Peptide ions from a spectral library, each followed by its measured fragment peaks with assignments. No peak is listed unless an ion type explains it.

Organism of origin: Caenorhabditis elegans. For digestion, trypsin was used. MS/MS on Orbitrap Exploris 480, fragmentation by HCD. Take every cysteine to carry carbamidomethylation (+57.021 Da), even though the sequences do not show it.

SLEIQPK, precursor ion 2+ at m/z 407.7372
[
129.101,50 <y1-H2O>
130.085,18 <y1-NH3>
147.112,29 <y1>
173.128,100 <a2>
201.122,19 <b2>
244.164,40 <y2>
312.157,5 <b3-H2O>
354.214,4 <y3-H2O>
355.197,6 <y3-NH3>
372.223,5 <y3>
485.306,9 <y4>
596.337,9 <y5-H2O>
614.347,46 <y5>
]
Probability correct: 0.98

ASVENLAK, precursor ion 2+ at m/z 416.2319
[
129.102,31 <y1-H2O>
130.086,12 <y1-NH3>
131.081,60 <a2>
141.065,11 <b2-H2O>
147.112,20 <y1>
159.076,58 <b2>
159.112,41 <int(SV-CO)>
169.097,4 <int(SV-H2O)>
187.107,14 <int(SV)>
200.139,8 <y2-H2O>
201.122,10 <y2-NH3>
218.148,23 <y2>
228.133,7 <int(NL)>
229.116,9 <int(VE)>
240.132,13 <b3-H2O>
244.091,8 <int(EN)>
331.230,8 <y3>
337.195,13 <y6++>
339.166,4 <int(ENL-H2O)>
343.160,17 <int(VEN)>
357.175,9 <int(ENL)>
428.252,5 <y4-NH3>
445.274,31 <y4>
456.245,6 <int(VENL)>
556.310,15 <y5-H2O>
574.316,100 <y5>
614.318,5 <b6>
673.385,79 <y6>
760.415,52 <y7>
]
Probability correct: 0.99